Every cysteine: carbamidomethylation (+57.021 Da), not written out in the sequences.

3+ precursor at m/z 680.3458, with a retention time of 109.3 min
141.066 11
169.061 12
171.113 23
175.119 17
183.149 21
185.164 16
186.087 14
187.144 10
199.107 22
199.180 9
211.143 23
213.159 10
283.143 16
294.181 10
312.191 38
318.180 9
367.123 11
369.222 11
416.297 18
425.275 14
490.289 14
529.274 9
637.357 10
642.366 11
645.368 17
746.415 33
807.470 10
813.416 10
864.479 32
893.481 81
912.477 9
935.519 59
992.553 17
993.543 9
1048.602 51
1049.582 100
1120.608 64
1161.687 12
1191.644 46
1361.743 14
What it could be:
1) ANDTEFGLAAGVFTNDLKR	99%
PTMs: none | Calculated monoisotopic mass: 2038.0120 Da | Explained intensity: 50% | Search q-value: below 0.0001 | Protein: ALDH9A1 (MEDL_43332, A0A8S3TG72) | Organism: Mytilus edulis | Observed mass: 2038.016 Da | Order not shown by the fragments: A1-N2, D3-F6, G7-L8, N15-D16, L17-K18
Peak assignments: 1049.58 = y9; 893.48 = y7; 1120.61 = y10; 1191.64 = y11; 746.42 = y6; 171.11 = internal GL; 416.30 = y3; 645.37 = y5; 175.12 = y1; 992.55 = y8; 186.09 = b2; 1361.74 = y13; 169.06 = b2-NH3; 318.18 = internal FGL

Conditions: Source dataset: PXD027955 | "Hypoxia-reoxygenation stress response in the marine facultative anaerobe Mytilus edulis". Sample from Mytilus edulis. Sample details: material: digestive gland mitochondria; extract: phosphoprotein enrichment; treatment: hypoxia-reoxygenation (10 min anoxia, 15 min reoxygenation). Digestion was done with trypsin. Mass spectrometer used: Q Exactive.